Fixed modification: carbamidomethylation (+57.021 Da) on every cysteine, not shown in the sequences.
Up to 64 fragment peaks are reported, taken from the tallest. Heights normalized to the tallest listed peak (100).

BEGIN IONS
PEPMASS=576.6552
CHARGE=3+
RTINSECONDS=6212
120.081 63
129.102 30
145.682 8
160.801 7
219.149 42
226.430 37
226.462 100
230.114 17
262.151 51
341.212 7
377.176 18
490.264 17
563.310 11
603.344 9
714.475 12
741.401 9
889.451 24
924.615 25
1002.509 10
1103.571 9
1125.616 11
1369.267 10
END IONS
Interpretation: FVKLHTLGDNLLDSR
Conf.: near certain
Chemical formula: C77H126N22O23 | Calculated monoisotopic mass: 1726.9366 Da | From protein: Laminin subunit beta-1 (LAMB1, P07942) | Position in protein: 237-251 | Neutral mass: 1726.944 Da
Explained peaks: 120.081 (immonium F); 262.151 (y_2); 219.149 (a_2); 889.451 (y_8); 377.176 (y_3); 490.264 (y_4); 563.310 (b_10++); 1125.616 (b_10); 1002.509 (y_9); 741.401 (y_13++); 603.344 (y_5); 1103.571 (y_10)

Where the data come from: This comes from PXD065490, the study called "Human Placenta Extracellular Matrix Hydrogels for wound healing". Organism(s): Homo sapiens. Experimental condition: material: decellularized placental extracellular matrix. Cleavage enzyme: trypsin. Note that the instrument was Orbitrap Exploris 480.